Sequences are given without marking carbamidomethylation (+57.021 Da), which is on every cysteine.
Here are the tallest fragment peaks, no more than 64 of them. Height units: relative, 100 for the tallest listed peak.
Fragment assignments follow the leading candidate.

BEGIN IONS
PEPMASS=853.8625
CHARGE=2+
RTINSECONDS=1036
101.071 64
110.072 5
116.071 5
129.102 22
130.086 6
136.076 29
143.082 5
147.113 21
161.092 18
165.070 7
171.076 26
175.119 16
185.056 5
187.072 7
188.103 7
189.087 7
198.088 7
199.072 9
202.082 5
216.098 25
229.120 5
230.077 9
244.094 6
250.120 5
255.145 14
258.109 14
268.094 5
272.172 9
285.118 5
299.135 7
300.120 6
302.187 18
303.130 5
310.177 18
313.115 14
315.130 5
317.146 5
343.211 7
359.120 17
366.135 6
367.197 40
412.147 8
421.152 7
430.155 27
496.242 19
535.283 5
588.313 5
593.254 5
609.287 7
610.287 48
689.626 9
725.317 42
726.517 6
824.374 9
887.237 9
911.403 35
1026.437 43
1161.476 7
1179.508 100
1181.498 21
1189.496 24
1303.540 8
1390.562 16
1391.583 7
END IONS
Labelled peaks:
  101.071 immonium Q
  129.102 y(1)-H2O
  130.086 y(1)-NH3
  136.076 immonium Y
  147.113 y(1)
  161.092 a(2)
  171.076 b(2)-H2O
  187.072 internal-EG
  188.103 internal-SQ-CO
  189.087 b(2)
  198.088 internal-SQ-H2O
  202.082 internal-SN
  216.098 internal-SQ
  230.077 internal-DN
  244.094 internal-NE
  285.118 internal-SQS-H2O
  299.135 b(3)-H2O
  300.120 b(3)-NH3
  303.130 internal-SQS
  310.177 y(2)
  317.146 b(3)
  359.120 internal-DNE
  367.197 y(3)
  496.242 y(4)
  593.254 y(5)-NH3
  610.287 y(5)
  725.317 y(6)
  824.374 y(7)
  911.403 y(8)
  1026.437 y(9)
  1189.496 y(10)
  1303.540 y(11)
  1390.562 y(12)
Plausible peptides:
1. TSQSNYDSVDNEGYK (99%)
Chemical formula: C70H103N19O31
Calculated monoisotopic mass: 1705.7067 Da
Mass error: +2.2 ppm
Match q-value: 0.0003
From protein: Uncharacterized protein (PHATRDRAFT_48420, B7G727)
Order not fixed by the main ion series: T1-S2

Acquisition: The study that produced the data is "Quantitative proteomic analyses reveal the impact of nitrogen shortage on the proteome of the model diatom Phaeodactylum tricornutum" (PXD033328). Taxon: Phaeodactylum tricornutum. The sample: strain: Pt1 CCMP2561; material: cells; time: 7 days. The enzyme used for digestion was trypsin. Spectra were recorded on Q Exactive HF using HCD fragmentation.